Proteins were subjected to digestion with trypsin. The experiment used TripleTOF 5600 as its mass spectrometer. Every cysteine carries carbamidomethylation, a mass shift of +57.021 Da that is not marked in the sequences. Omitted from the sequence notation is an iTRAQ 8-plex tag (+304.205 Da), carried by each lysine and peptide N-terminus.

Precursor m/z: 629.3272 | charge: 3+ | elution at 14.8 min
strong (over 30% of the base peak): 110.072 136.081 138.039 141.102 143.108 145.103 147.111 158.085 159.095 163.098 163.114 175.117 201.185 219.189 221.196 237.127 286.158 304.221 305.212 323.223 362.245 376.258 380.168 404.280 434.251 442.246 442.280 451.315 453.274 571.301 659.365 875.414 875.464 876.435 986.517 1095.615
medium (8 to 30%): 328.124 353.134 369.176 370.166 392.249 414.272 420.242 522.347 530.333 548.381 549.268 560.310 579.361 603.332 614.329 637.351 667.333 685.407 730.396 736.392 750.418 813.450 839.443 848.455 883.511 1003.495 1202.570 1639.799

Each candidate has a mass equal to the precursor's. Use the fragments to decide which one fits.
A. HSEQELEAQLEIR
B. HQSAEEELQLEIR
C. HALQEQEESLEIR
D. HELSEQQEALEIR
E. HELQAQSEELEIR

Choose E, HELQAQSEELEIR. Counting the matched b and y ions gives 3 for A, 3 for B, 7 for C, 6 for D and 10 for E.

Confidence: 98%
What each peak is:
175.12	y1 +R
530.33	y4 +LEI
659.37	y5 +E
875.46	y7 +SE
1003.50	y8 +Q
442.28	b1 +H
286.16	b2^2+ +E
883.51	b5 +LQA
442.25	b5^2+
614.33	b8^2+ +QSE
414.27	a1
110.07	imm H
305.21	whole tag